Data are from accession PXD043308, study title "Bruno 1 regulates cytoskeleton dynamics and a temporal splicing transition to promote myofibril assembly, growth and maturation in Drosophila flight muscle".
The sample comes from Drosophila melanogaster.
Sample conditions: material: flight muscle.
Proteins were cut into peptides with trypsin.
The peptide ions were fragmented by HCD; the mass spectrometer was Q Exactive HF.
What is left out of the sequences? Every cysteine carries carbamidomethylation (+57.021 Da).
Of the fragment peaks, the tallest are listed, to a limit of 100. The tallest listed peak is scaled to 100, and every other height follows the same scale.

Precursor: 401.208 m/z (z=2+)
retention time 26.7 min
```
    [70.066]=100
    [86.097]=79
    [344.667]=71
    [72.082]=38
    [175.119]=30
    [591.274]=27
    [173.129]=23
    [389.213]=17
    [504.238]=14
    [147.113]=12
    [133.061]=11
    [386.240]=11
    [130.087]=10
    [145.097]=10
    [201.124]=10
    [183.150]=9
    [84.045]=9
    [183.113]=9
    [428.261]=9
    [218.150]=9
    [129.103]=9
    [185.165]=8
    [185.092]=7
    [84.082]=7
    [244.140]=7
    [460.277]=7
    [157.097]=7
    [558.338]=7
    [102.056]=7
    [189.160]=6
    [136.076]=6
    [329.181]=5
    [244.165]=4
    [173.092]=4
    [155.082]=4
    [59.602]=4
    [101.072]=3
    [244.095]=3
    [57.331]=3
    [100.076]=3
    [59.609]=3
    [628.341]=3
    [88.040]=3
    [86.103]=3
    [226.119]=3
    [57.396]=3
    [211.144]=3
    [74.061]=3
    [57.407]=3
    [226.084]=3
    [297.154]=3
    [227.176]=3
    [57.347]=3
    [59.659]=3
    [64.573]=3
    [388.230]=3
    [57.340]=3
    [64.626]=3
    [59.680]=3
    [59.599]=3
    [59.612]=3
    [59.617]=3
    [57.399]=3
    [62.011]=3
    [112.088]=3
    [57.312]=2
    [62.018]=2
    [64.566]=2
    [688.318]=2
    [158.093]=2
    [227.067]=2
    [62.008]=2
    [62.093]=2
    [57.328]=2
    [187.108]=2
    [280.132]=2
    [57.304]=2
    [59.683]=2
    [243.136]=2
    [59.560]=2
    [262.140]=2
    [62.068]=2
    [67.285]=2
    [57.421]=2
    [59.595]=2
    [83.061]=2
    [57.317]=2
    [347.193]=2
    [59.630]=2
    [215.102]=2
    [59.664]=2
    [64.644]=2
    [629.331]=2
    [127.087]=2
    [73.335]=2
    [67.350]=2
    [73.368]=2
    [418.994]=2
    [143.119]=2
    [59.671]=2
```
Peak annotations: 175.12 y1 +R, 389.21 y3 +VD, 504.24 y4 +D, 591.27 y5 +S, 688.32 y6 +P, 344.67 y6^2, 211.14 b2 +LP, 158.09 y1-NH3, 183.15 a2, 157.10 int. PS-CO, 185.09 int. PS, 187.11 int. DV-CO, 215.10 int. DV, 70.07 imm. P, 72.08 imm. V, 86.10 imm. L/I, 88.04 imm. D, 112.09 imm. R-NH3
Peptide call: LPSDVDR 95%
PTMs: none | Formula: C33H56N10O13 | Calculated monoisotopic mass: 800.4028 Da | Backbone bonds with an ion: 5 of 6 | Protein match: Uncoordinated 115a, isoform B (Unc-115a, E1JIH3) | Protein positions: 797-803 | Neutral mass: 800.401 Da